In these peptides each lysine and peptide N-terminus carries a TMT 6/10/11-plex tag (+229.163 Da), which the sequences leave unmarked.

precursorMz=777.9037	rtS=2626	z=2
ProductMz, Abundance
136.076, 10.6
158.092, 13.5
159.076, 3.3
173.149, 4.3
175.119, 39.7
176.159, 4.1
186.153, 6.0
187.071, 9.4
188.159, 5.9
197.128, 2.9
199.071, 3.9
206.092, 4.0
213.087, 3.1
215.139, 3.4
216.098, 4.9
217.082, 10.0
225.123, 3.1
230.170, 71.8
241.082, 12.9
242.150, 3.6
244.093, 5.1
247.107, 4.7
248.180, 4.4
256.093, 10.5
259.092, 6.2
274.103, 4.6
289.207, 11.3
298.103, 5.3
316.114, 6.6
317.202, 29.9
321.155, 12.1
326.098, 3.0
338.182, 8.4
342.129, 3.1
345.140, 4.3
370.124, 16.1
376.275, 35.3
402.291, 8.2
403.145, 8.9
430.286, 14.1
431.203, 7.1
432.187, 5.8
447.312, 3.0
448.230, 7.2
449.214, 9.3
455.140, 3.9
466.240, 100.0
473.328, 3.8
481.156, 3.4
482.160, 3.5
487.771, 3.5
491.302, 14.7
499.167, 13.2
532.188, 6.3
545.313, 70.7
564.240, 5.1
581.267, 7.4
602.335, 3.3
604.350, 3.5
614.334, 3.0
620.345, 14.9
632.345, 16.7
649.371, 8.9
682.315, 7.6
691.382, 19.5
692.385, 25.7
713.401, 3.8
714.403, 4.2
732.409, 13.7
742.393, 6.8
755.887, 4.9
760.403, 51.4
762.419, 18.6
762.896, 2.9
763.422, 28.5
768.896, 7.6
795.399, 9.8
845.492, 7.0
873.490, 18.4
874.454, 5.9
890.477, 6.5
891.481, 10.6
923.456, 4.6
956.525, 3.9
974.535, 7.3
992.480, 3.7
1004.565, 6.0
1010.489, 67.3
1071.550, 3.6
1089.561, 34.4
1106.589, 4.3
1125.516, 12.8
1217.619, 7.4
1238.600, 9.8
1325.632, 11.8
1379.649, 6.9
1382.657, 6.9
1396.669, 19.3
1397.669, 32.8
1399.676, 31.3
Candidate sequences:
- SLDSQLTDQYR | very strong
Modifications: only the fixed ones
Elemental formula: C63[13C]4H108N17[15N]O24
Error: +2.6 ppm
Matched intensity: 60%
Bond coverage: 10 of 10
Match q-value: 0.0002
From protein: Bloated, isoform D (blo, B7YZT7)
Protein's organism: Drosophila melanogaster
Order taken from the database: none
Fragment assignments: 175.119 = y1, 338.182 = y2, 466.240 = y3, 581.267 = y4, 682.315 = y5, 795.399 = y6, 923.456 = y7, 1010.489 = y8, 1125.516 = y9, 1238.600 = y10, 317.202 = b1, 430.286 = b2, 545.313 = b3, 632.345 = b4, 760.403 = b5, 873.490 = b6, 974.535 = b7, 1089.561 = b8, 1217.619 = b9, 158.092 = y1-NH3, 321.155 = y2-NH3, 448.230 = y3-H2O, 449.214 = y3-NH3, 564.240 = y4-NH3, 992.480 = y8-H2O, 614.334 = b4-H2O, 742.393 = b5-H2O, 956.525 = b7-H2O, 1071.550 = b8-H2O, 289.207 = a1, 402.291 = a2, 604.350 = a4, 732.409 = a5, 845.492 = a6, 768.896 = p-H2O++, 197.128 = internal LT-H2O, 199.071 = internal TD-H2O, 215.139 = internal LT, 216.098 = internal SQ, 217.082 = internal TD, 242.150 = internal QL, 244.093 = internal DQ, 345.140 = internal TDQ, 136.076 = Imm-Y, 230.170 = intact tag

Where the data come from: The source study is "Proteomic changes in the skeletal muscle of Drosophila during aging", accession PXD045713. The sample comes from Drosophila melanogaster. Sample conditions: run type: fraction series; strain: w1118; material: thorax (skeletal muscle), male; mixed conditions: age 1 week and 8 weeks; fraction: 10. Protease for the digest: trypsin. Precursors were fragmented using HCD; instrument: Orbitrap Fusion.